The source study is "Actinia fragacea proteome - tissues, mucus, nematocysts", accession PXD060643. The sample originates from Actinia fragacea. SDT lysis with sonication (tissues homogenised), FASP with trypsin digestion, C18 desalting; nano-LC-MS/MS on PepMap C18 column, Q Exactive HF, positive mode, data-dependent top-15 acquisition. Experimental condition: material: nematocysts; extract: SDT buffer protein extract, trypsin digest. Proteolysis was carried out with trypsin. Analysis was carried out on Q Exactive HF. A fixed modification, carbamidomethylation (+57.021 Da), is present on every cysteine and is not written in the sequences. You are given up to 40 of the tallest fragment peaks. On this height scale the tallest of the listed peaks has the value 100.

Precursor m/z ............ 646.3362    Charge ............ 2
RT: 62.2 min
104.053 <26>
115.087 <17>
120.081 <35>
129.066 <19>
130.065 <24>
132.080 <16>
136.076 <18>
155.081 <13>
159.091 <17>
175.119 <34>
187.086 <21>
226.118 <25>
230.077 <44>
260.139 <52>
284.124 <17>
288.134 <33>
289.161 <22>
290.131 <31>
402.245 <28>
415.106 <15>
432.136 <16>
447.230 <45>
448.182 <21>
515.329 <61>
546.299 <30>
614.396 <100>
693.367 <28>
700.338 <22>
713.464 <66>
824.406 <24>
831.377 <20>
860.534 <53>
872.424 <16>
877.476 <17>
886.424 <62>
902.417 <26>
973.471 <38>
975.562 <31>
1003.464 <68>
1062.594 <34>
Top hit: DNSDFVVLINR
Match confidence: secure
Other candidates: -
Modified residues: none; Formula: C56H90N16O19; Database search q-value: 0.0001; Precursor neutral mass: 1290.658 Da
Fragment annotation: 120.08 = immonium F, 175.12 = y1, 230.08 = b2, 289.16 = y2, 402.25 = y3, 415.11 = b4-17, 432.14 = b4, 515.33 = y4, 614.40 = y5, 713.46 = y6, 860.53 = y7, 975.56 = y8, 1062.59 = y9
Looks chimeric with: TWTAMNTYFR, 2+, precursor 645.80. Ions: 288.13 = b2, 700.34 = y5, 831.38 = y6, 902.42 = y7, 1003.46 = y8